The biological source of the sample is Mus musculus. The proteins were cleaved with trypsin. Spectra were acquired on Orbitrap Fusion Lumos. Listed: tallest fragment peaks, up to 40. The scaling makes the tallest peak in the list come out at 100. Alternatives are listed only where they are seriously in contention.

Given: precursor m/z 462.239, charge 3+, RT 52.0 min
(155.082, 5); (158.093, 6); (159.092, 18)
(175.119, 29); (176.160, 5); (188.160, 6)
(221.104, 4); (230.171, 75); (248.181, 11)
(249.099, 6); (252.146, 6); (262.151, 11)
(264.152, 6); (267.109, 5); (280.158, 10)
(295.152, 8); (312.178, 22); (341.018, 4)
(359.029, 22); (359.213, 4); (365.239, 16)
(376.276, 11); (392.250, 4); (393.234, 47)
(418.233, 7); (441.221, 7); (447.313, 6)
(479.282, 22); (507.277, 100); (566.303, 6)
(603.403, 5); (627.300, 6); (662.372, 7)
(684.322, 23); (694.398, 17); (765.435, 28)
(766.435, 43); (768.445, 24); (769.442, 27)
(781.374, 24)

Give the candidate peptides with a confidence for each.
[+229.1629]-YNPPGWEHR
Reliability: almost certain, 99%
Close rivals: none in contention

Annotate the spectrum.
155.082: internal PG
158.093: y1-NH3
159.092: imm. W
175.119: y1
230.171: tag ion
249.099: internal EH-H2O
267.109: internal EH
295.152: y2-NH3
312.178: y2
365.239: a1
393.234: b1
441.221: y3
479.282: a2
507.277: b2
627.300: y4
684.322: y5
781.374: y6

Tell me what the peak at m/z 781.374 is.
The peak at m/z 781.374 is assigned to y6, which represents the last 6 residues (PGWEHR), charge 1+.

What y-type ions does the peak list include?
y1, y2, y3, y4, y5 and y6.

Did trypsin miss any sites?
The peptide contains none.